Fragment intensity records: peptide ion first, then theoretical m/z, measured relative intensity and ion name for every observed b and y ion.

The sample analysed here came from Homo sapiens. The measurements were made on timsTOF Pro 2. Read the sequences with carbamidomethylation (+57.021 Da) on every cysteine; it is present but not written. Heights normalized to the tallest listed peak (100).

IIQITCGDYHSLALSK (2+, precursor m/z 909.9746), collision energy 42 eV
355.234	100	b3+
418.266	69	y4+
468.318	87	b4+
531.350	75	y5+
618.382	33	y6+
918.504	19	y8+
1090.553	39	y10+
1250.583	47	y11+
1288.599	49	b11+
1351.631	54	y12+
1401.683	62	b12+
1464.715	45	y13+

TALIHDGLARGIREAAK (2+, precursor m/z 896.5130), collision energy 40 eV
418.230	46	y4+
536.319	74	b5+
651.346	51	b6+
744.436	100	y7+
900.537	39	y8+
1105.611	82	b11+
1141.680	31	y11+

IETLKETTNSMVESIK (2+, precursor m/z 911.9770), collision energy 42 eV
347.229	72	y3+
575.340	79	y5+
585.361	96	b5+
706.380	84	y6+
714.403	81	b6+
815.451	58	b7+
907.455	27	y8+
916.499	74	b8+
1008.503	67	y9+
1109.551	100	y10+
1238.593	46	y11+
1676.841	43	b15+

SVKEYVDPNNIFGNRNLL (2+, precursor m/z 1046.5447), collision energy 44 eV
444.245	75	b4+
686.394	100	y6+
706.377	28	b6+
821.404	65	b7+
1174.633	61	y10+
1271.686	74	y11+
1485.781	82	y13+
1648.844	50	y14+

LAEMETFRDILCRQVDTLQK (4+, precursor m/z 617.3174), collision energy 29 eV
314.171	34	b3+
818.403	100	b13++
822.370	77	b7+
831.457	77	y7+
1093.498	85	b9+

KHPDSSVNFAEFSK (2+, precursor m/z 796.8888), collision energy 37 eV
234.145	32	y2+
266.161	52	b2+
363.214	37	b3+
381.213	38	y3+
478.241	18	b4+
510.256	21	y4+
565.273	20	b5+
581.293	6	y5+
728.361	21	y6+
751.373	27	b7+
842.404	20	y7+
865.416	31	b8+
941.473	10	y8+
1012.485	3	b9+
1028.505	7	y9+
1083.522	19	b10+
1115.537	22	y10+
1212.564	19	b11+
1230.564	7	y11+
1327.616	100	y12+
1359.633	24	b12+
1464.675	11	y13+

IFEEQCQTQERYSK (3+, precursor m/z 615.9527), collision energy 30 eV
390.202	60	b3+
519.245	47	b4+
553.309	47	y4+
664.307	50	y10++
682.352	48	y5+
728.828	63	y11++
793.349	100	y12++
810.410	47	y6+
866.883	93	y13++
911.458	36	y7+
1039.517	22	y8+

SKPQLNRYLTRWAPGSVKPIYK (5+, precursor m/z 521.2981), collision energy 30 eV
216.134	83	b2+
310.176	62	y2+
313.187	54	b3+
412.741	72	b7++
423.260	62	y3+
494.795	55	y9++
520.313	78	y4+
623.353	99	y11++
648.408	64	y5+
701.404	90	y12++
807.947	79	b13++
834.508	49	y7+
856.473	86	b14++
928.500	100	b16++
968.052	48	y16++
978.034	91	b17++
1059.620	72	y10+
1100.621	27	b9+

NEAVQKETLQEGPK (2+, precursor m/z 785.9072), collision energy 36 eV
414.198	56	b4+
542.257	100	b5+
670.352	62	b6+
799.394	41	b7+
901.463	14	y8+
1270.627	47	b11+
1327.722	17	y12+